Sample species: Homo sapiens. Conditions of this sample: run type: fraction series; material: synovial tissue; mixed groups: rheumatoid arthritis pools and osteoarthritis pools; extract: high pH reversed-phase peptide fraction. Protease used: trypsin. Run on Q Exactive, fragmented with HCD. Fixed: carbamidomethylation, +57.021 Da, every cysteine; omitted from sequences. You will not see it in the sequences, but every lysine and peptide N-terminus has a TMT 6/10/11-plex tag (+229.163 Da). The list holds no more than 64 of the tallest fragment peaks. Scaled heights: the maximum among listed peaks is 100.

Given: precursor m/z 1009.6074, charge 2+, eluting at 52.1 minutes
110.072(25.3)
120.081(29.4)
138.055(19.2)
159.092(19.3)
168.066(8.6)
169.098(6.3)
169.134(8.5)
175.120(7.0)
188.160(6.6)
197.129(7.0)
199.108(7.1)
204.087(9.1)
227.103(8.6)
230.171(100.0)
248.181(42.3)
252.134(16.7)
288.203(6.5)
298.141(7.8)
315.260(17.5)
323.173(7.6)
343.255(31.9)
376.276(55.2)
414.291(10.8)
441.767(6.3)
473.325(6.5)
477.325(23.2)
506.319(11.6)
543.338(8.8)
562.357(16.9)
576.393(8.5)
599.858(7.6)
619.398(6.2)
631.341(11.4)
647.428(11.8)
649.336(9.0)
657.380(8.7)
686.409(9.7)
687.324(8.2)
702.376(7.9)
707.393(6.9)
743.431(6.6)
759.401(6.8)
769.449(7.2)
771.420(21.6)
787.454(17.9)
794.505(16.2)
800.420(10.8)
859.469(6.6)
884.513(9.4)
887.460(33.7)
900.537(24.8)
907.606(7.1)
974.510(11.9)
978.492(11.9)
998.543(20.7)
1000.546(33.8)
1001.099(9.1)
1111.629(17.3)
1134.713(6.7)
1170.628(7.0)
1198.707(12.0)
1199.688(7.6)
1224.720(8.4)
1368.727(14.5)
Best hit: LAENNINLIFAVTK [confident]
Elemental formula: C87[13C]8H158N20[15N]2O25 | Mass error: +1.2 ppm | From protein: Integrin beta-5 (ITGB5, P18084) | Location: 326-339 | Precursor neutral mass: 2017.200 Da | Order not shown by the fragments: none
Annotation: 120.081 (imm. F), 230.171 (whole tag), 315.260 (a1), 343.255 (b1), 376.276 (y1), 414.291 (b2), 477.325 (y2), 543.338 (b3), 576.393 (y3), 647.428 (y4), 657.380 (b4), 743.431 (a5), 771.420 (b5), 794.505 (y5), 884.513 (b6), 998.543 (b7), 1001.099 (parent-NH3^2), 1111.629 (b8), 1134.713 (y8), 1224.720 (b9)